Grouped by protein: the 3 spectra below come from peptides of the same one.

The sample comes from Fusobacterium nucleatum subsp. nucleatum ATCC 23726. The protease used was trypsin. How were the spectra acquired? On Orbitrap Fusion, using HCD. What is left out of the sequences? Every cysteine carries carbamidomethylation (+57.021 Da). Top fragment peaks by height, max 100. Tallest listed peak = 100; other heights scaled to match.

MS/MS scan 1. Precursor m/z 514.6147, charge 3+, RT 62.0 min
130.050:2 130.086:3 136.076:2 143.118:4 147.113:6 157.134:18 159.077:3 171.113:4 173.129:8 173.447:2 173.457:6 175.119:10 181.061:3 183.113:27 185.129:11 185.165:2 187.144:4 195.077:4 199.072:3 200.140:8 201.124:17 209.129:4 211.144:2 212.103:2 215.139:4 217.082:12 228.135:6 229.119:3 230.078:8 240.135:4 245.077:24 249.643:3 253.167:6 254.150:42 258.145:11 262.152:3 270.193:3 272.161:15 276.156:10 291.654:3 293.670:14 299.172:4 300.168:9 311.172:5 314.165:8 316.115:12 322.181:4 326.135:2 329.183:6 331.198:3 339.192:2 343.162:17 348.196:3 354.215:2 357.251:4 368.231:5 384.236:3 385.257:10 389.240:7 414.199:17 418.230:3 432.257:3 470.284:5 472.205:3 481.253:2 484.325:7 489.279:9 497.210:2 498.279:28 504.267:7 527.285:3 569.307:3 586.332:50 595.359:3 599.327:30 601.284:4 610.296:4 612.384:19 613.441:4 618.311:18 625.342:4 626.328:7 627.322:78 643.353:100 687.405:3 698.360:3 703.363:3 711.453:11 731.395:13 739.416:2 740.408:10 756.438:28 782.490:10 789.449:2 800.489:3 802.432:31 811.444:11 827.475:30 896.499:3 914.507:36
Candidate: IRNNEIAINDIEK (99%)
Peaks accounted for:
mz,ion
130.086,y1-17
147.113,y1
249.643,b4^2
253.167,b2-17
258.145,y2-18
270.193,b2
276.156,y2
299.172,internal-AIN
314.165,b5^2
343.162,internal-IND
384.236,b3
389.240,y3
414.199,internal-AIND
470.284,a4
472.205,internal-NDIE
481.253,b4-17
498.279,b4
504.267,y4
599.327,a5
601.284,y5-17
610.296,b5-17
618.311,y5
627.322,b5
698.360,b12^2
731.395,y6
740.408,b6
802.432,y7
811.444,b7
Probably mixed in: ISALGPGGLSR, charge 2, m/z 514.30; its peaks: y1 175.119, b2 201.124, y2 262.152, b3 272.161, y4 432.257, y5 489.279, y6 586.332, y7 643.353, y8 756.438, y9 827.475, y10 914.507

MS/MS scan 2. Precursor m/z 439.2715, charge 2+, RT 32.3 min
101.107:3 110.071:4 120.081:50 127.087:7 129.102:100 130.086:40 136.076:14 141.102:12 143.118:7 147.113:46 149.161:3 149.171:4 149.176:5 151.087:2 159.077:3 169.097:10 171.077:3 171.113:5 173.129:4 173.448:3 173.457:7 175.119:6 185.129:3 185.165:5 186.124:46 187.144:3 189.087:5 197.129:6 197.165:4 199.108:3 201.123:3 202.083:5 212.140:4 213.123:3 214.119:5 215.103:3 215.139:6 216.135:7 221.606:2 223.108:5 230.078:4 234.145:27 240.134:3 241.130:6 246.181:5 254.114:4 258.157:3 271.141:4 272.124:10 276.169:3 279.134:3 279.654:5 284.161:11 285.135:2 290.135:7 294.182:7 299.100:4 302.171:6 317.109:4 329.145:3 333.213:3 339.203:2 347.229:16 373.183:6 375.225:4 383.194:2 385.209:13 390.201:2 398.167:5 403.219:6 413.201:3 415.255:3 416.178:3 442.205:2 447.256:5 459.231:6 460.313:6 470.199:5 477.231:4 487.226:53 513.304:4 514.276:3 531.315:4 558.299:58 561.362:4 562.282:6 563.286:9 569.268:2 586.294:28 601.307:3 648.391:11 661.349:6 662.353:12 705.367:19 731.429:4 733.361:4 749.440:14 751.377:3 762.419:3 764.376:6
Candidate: KTSTLLSK (99%)
Peaks accounted for:
mz,ion
101.107,a1
129.102,y1-18
130.086,y1-17
147.113,y1
212.140,b2-18
213.123,b2-17
216.135,y2-18
234.145,y2
272.124,internal-TST-18
284.161,internal-STL-18
290.135,internal-TST
302.171,internal-STL
347.229,y3
375.225,y7^2
403.219,internal-TSTL
415.255,internal-STLL
460.313,y4
513.304,b5-18
531.315,b5
561.362,y5
648.391,y6
731.429,b7
749.440,y7
Probably mixed in: TRDNVFK, charge 2, m/z 440.24; its peaks: b2 258.157, y2 294.182, b3 373.183, b4 487.226, b5 586.294, b6 733.361

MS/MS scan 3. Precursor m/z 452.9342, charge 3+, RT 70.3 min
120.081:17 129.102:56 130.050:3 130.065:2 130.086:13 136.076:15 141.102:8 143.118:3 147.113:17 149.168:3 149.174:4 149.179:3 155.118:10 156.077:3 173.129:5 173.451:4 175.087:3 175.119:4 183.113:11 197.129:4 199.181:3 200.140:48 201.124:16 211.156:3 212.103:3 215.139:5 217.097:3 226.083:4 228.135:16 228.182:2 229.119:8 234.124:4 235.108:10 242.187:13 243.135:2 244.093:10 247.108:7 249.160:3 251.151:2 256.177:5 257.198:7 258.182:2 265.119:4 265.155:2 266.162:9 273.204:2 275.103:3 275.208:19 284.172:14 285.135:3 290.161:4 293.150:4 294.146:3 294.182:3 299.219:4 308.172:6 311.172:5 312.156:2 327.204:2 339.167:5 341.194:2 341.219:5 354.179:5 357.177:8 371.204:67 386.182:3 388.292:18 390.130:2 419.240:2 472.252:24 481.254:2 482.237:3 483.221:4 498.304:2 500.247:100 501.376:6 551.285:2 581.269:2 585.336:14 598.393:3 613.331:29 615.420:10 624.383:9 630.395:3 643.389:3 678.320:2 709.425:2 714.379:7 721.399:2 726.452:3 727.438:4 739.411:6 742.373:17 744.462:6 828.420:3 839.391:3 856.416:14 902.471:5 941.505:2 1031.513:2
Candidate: RVDELENILKK (99%)
Peaks accounted for:
mz,ion
120.081,b2-17^2
129.102,y1-18
130.086,y1-17
147.113,y1
200.140,internal-NI-28
215.139,internal-EL-28
226.083,internal-EN-18
228.135,internal-NI
228.182,a2
242.187,internal-LK
243.135,internal-EL
244.093,internal-EN
256.177,b2
257.198,y2-18
258.182,y2-17
275.208,y2
339.167,internal-LEN-18
341.219,internal-NIL
354.179,b3-17
357.177,internal-LEN
371.204,b3
388.292,y3
472.252,a4
482.237,b4-18
483.221,b4-17
500.247,b4
501.376,y4
585.336,a5
598.393,y5-17
613.331,b5
615.420,y5
714.379,a6
726.452,y6-18
727.438,y6-17
742.373,b6
744.462,y6
828.420,a7
839.391,b7-17
856.416,b7

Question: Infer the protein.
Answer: Heat-inducible transcription repressor HrcA (hrcA, Q8RH08).

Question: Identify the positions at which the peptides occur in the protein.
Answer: RVDELENILKK (111-121), KTSTLLSK (121-128), IRNNEIAINDIEK (197-209).

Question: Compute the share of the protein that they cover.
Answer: 31 of 351 amino acid residues (9%).